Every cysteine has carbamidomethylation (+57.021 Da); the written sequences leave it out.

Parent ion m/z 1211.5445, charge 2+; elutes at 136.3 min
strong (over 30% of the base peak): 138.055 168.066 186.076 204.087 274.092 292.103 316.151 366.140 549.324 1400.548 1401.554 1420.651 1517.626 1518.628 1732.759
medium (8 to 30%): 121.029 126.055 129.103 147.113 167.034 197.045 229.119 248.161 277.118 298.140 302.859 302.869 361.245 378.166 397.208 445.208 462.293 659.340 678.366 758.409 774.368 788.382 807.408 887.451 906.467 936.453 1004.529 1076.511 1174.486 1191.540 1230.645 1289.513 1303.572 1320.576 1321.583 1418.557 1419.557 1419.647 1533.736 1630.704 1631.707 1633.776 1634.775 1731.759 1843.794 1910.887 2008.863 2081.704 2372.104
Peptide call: VESVFETLVEDS[+79.9663]AEEESTLTK [very strong, 99%]
Modifications: phosphorylation on S12
Chemical formula: C100H161N22O45P
Calculated mass: 2421.0724 Da
Intensity explained: 49%
Backbone bonds with an ion: 16 of 20
From protein: Hypoxia up-regulated protein 1 (HYOU1, Q9Y4L1)
Protein's organism: Homo sapiens
Fragment ions: 129.103 (y_1-H2O); 147.113 (y_1); 229.119 (b_2); 248.161 (y_2); 298.140 (b_3-H2O); 316.151 (b_3); 361.245 (y_3); 378.166 (int. FET); 397.208 (b_4-H2O); 462.293 (y_4); 549.324 (y_5); 678.366 (y_6); 774.368 (b_7-H2O); 807.408 (y_7); 887.451 (b_8-H2O); 936.453 (y_8); 1004.529 (b_9); 1076.511 (y_10-H3PO4); 1174.486 (y_10); 1191.540 (y_11-H3PO4); 1289.513 (y_11); 1320.576 (y_12-H3PO4); 1321.583 (y_12-H3PO4 isotope); 1400.548 (y_12-H2O); 1401.554 (y_12-H2O isotope); 1418.557 (y_12); 1419.557 (y_12 isotope); 1419.647 (y_13-H3PO4); 1420.651 (y_13-H3PO4 isotope); 1517.626 (y_13); 1630.704 (y_14); 1631.707 (y_14 isotope); 1633.776 (y_15-H3PO4); 1634.775 (y_15-H3PO4 isotope); 1731.759 (y_15); 1732.759 (y_15 isotope)

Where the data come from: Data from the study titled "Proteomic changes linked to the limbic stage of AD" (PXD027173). organism=Homo sapiens. Protease: trypsin. Fragmentation by HCD; spectra measured on Q Exactive HF.